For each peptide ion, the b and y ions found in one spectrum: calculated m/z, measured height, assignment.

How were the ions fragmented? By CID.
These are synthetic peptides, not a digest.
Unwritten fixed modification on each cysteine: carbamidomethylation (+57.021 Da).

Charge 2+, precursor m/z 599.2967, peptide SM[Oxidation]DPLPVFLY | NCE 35
638.355	1.00 = y5+
560.238	0.93 = b5+
756.360	0.57 = b7+
903.428	0.48 = b8+
442.234	0.43 = y3+
1016.512	0.37 = b9+
295.165	0.21 = y2+
182.081	0.10 = y1+
447.154	0.03 = b4+
848.492	0.03 = y7+
350.102	0.02 = b3+
657.291	0.02 = b6+

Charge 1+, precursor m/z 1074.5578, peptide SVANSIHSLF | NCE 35
909.479	1.00 = b9+
796.395	0.57 = b8+
709.363	0.43 = b7+
503.261	0.35 = y4+
888.457	0.16 = y8+
817.420	0.07 = y7+
616.345	0.05 = y5+
703.377	0.05 = y6+
572.304	0.03 = b6+

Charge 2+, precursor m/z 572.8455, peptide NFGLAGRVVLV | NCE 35
514.306	1.00 = b10++
914.521	0.86 = b9+
457.764	0.33 = b9++
713.467	0.33 = y7+
231.170	0.23 = y2+
642.430	0.20 = y6+
883.572	0.19 = y9+
815.452	0.15 = b8+
432.224	0.14 = b4+
503.261	0.12 = b5+
319.140	0.11 = b3+
515.824	0.10 = y10++
1027.605	0.08 = b10+
262.119	0.07 = b2+
408.230	0.06 = b8++
716.384	0.06 = b7+
442.290	0.05 = y9++
826.551	0.04 = y8+
330.239	0.03 = y3+
429.307	0.03 = y4+
560.283	0.02 = b6+
585.408	0.02 = y5+
358.696	0.01 = b7++
413.779	0.01 = y8++

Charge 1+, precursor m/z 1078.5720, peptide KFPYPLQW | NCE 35
803.409	1.00 = y6+
706.356	0.76 = y5+
543.293	0.59 = y4+
874.482	0.41 = b7+
950.477	0.41 = y7+
373.223	0.11 = b3+
746.424	0.11 = b6+
536.287	0.09 = b4+
333.156	0.03 = y2+
446.240	0.02 = y3+
633.340	0.01 = b5+

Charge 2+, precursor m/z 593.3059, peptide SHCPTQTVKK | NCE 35
801.483	1.00 = y7+
961.514	0.81 = y8+
225.098	0.54 = b2+
385.129	0.43 = b3+
549.790	0.16 = y9++
583.229	0.16 = b5+
911.404	0.16 = b8+
1039.499	0.16 = b9+
481.260	0.14 = y8++
475.324	0.10 = y4+
482.182	0.07 = b4+
520.253	0.06 = b9++
704.430	0.06 = y6+
275.208	0.04 = y2+
603.382	0.04 = y5+
711.288	0.04 = b6+
374.276	0.03 = y3+
356.148	0.01 = b6++
812.336	0.01 = b7+

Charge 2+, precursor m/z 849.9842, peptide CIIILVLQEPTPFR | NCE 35
746.383	1.00 = y6+
617.341	0.93 = y5+
1082.628	0.75 = b9+
874.442	0.71 = y7+
987.526	0.64 = y8+
825.527	0.60 = b7+
712.443	0.57 = b6+
953.585	0.46 = b8+
1086.594	0.43 = y9+
1199.678	0.27 = y10+
613.374	0.21 = b5+
419.240	0.16 = y3+
500.290	0.16 = b4+
1312.762	0.15 = y11+
387.206	0.14 = b3+
713.427	0.12 = y12++
1280.728	0.12 = b11+
1524.849	0.10 = b13+
1425.846	0.08 = y12+
520.288	0.05 = y4+
274.122	0.04 = b2+
1179.681	0.04 = b10+
600.343	0.02 = y10++

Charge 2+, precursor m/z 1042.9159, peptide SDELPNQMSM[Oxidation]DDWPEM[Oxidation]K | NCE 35
821.350	1.00 = y6+
520.244	0.40 = y4+
1565.588	0.27 = b13+
706.323	0.23 = y5+
877.365	0.20 = y14++
1170.444	0.16 = y9+
1640.639	0.13 = y13+
1301.485	0.11 = y10+
1379.509	0.11 = b12+
915.388	0.09 = b8+
936.377	0.07 = y7+
784.347	0.04 = b7+
1002.420	0.04 = b9+
445.193	0.03 = b4+
999.400	0.03 = y16++
1083.412	0.03 = y8+
1429.543	0.03 = y11+
332.109	0.02 = b3+
656.289	0.02 = b6+
941.886	0.02 = y15++
1149.455	0.02 = b10+
1264.482	0.02 = b11+
1543.586	0.02 = y12+
542.246	0.01 = b5+